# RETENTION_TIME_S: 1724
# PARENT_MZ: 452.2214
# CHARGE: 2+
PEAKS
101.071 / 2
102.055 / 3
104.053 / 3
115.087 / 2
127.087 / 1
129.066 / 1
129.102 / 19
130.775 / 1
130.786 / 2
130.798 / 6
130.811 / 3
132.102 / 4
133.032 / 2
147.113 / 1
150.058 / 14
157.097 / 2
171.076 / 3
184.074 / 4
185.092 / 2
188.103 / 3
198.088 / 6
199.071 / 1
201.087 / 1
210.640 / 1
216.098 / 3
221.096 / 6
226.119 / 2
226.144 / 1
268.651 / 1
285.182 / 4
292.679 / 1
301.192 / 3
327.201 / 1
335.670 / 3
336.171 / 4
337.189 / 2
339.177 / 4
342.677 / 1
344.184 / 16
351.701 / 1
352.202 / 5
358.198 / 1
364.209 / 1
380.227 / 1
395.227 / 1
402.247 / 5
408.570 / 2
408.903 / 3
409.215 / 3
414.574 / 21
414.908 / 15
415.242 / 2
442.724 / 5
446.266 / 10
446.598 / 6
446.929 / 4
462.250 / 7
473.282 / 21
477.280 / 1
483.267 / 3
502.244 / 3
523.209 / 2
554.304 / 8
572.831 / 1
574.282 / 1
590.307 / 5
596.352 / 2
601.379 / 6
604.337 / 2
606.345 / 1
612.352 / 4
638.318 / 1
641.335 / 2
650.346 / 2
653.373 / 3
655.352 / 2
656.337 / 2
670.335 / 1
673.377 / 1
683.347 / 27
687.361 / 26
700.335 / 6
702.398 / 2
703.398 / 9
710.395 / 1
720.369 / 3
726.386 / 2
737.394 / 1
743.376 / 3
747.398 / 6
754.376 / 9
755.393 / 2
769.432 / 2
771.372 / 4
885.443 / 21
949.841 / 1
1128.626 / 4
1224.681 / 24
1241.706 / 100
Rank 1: RAPASAEAM
Match probability: 90%
PTMs: none
Calculated mass: 902.4280 Da
Share of listed intensity explained: 12%
Cleavages seen: 4 of 8
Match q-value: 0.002
Precursor neutral mass: 902.428 Da
Residues whose order the peaks leave open: R1-S5
Matched peaks: 102.055: Imm-E, 104.053: Imm-M, 150.058: y(1), 221.096: y(2), 268.651: b(6)-H2O²⁺, 483.267: b(5), 554.304: b(6), 655.352: a(7), 683.347: b(7)

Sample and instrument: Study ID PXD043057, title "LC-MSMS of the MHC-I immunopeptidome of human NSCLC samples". Derived from Homo sapiens. The peptides were analyzed without enzymatic digestion. Instrument of acquisition: orbitrap.